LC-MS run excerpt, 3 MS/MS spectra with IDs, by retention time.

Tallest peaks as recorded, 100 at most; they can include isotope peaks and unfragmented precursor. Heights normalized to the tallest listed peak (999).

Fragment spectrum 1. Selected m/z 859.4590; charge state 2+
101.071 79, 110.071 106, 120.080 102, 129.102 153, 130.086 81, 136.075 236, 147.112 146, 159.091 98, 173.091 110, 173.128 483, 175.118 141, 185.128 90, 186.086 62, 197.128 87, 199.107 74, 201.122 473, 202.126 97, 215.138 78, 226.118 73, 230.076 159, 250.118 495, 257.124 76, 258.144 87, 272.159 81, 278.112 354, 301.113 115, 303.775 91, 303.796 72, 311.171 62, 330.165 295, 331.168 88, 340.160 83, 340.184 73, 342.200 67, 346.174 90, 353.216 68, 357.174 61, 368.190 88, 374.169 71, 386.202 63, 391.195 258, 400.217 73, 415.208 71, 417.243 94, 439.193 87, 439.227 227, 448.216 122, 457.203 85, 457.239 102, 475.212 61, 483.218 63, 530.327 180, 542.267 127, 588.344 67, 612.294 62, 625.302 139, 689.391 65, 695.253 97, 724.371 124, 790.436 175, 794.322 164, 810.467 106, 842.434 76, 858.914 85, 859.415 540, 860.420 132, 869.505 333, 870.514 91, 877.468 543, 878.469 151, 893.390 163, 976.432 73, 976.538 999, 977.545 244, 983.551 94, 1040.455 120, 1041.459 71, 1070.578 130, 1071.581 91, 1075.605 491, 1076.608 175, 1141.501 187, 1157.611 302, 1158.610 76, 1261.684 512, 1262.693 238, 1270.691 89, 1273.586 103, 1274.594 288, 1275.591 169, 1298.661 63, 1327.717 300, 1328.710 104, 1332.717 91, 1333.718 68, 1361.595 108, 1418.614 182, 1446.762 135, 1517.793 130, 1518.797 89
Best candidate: TVAGGAWVVSTTAAATVR
Confidence in the match: near certain, 99%
Mods: none
Calculated mass: 1716.9159 Da
Bond coverage: 11 of 17
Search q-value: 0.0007
Protein match: 60S ribosomal protein L37a-like (LOC116303315, A0A6P8IR03)
Neutral mass: 1716.903 Da
Order not fixed by the main ion series: T1-V2, A13-V17
Annotation:
ion	m/z
imm W	159.09
a2	173.13
y1	175.12
int. AGG	186.09
b2	201.12
b2 isotope	202.13
int. AGGA	257.12
b3	272.16
b4-H2O	311.17
b5-H2O	368.19
b5	386.20
b6-H2O	439.23
b6	457.24
y6	588.34
b7-H2O	625.30
y7	689.39
b8-H2O	724.37
y8	790.44
y9	877.47
y9 isotope	878.47
y10	976.54
y10 isotope	977.55
y11	1075.61
y11 isotope	1076.61
y12	1261.68
y12 isotope	1262.69
y13	1332.72
y13 isotope	1333.72
y15	1446.76
y16	1517.79
y16 isotope	1518.80

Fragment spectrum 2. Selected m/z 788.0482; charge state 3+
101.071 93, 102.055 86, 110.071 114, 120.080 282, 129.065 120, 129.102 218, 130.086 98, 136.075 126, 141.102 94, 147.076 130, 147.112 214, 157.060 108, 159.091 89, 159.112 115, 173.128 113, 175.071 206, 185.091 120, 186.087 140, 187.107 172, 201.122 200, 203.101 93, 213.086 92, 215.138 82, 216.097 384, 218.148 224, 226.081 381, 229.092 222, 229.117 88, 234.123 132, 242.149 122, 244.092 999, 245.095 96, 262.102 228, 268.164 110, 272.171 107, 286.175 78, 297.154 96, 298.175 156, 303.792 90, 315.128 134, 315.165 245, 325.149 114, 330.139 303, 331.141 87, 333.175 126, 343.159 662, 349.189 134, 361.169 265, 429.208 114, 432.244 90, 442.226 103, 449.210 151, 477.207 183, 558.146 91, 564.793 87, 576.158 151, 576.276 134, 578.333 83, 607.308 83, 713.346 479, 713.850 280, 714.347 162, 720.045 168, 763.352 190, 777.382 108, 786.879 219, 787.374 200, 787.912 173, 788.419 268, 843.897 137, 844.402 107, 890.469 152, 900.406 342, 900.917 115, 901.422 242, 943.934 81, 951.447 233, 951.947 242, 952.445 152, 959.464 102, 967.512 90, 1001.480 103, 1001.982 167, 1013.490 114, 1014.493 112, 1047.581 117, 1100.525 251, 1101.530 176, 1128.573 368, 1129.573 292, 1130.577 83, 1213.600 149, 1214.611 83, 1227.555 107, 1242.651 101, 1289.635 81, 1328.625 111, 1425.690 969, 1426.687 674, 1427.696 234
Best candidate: SSSVVTDNFPDLSLHNNWMAK
Confidence in the match: very likely, 90%
Mods: none
Calculated mass: 2361.1059 Da
Bond coverage: 15 of 20
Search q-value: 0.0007
Protein match: creatine kinase (LOC116295265, A0A6P8I1Y8)
Neutral mass: 2361.123 Da
Order not fixed by the main ion series: V5-T6, N8-F9, N16-W18
Annotation:
ion	m/z
imm H	110.07
imm F	120.08
y1-H2O	129.10
y1-NH3	130.09
a2	147.08
y1	147.11
b2-H2O	157.06
imm W	159.09
int. SV-CO	159.11
b2	175.07
int. PD-CO	185.09
int. SV	187.11
y2-NH3	201.12
int. PD	213.09
y2	218.15
int. NN	229.09
int. DL	229.12
b3-H2O	244.09
b3-H2O isotope	245.10
b3	262.10
int. SVV-H2O	268.16
int. SVV	286.18
a4	333.18
b4-H2O	343.16
y3	349.19
b4	361.17
b5-H2O	442.23
y10 2+	607.31
y12 2+	713.35
y12 2+ isotope	713.85
y12 2+ 2nd isotope	714.35
y6	763.35
y14 2+	843.90
y14 2+ isotope	844.40
y7	900.41
y15 2+	901.42
y17 2+	1001.48
y17 2+ isotope	1001.98
y8	1013.49
y8 isotope	1014.49
y9	1100.53
y9 isotope	1101.53
y10	1213.60
y10 isotope	1214.61
y11	1328.63
y12	1425.69
y12 isotope	1426.69
y12 2nd isotope	1427.70

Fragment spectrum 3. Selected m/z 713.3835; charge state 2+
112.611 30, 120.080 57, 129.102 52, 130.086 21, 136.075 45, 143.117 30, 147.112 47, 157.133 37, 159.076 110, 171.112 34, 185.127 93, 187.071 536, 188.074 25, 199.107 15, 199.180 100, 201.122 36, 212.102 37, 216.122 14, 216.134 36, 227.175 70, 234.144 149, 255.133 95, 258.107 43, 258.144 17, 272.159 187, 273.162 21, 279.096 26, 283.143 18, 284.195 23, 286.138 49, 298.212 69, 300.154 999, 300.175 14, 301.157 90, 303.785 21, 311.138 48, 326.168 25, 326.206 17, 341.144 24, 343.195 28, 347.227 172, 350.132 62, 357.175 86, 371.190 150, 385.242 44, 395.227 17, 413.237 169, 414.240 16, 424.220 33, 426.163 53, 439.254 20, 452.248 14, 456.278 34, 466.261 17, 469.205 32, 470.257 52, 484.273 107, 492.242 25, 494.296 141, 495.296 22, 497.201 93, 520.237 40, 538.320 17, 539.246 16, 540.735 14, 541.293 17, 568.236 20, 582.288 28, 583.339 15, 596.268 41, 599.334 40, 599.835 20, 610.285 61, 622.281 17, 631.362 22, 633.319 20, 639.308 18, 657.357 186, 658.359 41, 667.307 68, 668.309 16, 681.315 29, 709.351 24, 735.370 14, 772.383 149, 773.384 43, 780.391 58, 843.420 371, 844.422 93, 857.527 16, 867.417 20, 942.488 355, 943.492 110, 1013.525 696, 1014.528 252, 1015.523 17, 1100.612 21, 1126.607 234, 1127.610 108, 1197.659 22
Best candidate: DALIAVADYFLSK
Confidence in the match: near certain, 99%
Mods: none
Calculated mass: 1424.7551 Da
Bond coverage: 11 of 12
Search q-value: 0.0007
Protein match: LOW QUALITY PROTEIN: dynein heavy chain 8, axonemal-like (LOC116303772, A0A6P8ISM8)
Neutral mass: 1424.752 Da
Order not fixed by the main ion series: D1-A2
Annotation:
ion	m/z
imm F	120.08
y1-H2O	129.10
y1-NH3	130.09
imm Y	136.08
int. AV-CO	143.12
y1	147.11
int. AL-CO	157.13
a2	159.08
int. AV	171.11
int. AL	185.13
b2	187.07
b2 isotope	188.07
int. LI-CO	199.18
int. LS	201.12
y2-H2O	216.13
int. LI	227.18
y2	234.14
a3	272.16
a3 isotope	273.16
int. DY	279.10
int. YF-CO	283.14
int. IAV	284.20
int. VAD	286.14
int. ALI	298.21
b3	300.15
b3 isotope	301.16
int. YF	311.14
y3	347.23
int. ADY	350.13
int. AVAD	357.18
a4	385.24
b4-H2O	395.23
b4	413.24
b4 isotope	414.24
int. YFL	424.22
int. DYF	426.16
a5	456.28
b5-H2O	466.26
b5	484.27
y4	494.30
y4 isotope	495.30
int. ADYF	497.20
int. DYFL	539.25
b6	583.34
y5	657.36
y5 isotope	658.36
y6	772.38
y6 isotope	773.38
y7	843.42
y7 isotope	844.42
y8	942.49
y8 isotope	943.49
y9	1013.53
y9 isotope	1014.53
y9 2nd isotope	1015.52
y10	1126.61
y10 isotope	1127.61

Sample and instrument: Source species: Actinia fragacea. Proteins were proteolysed with trypsin. Fragmentation by HCD; spectra measured on Q Exactive HF.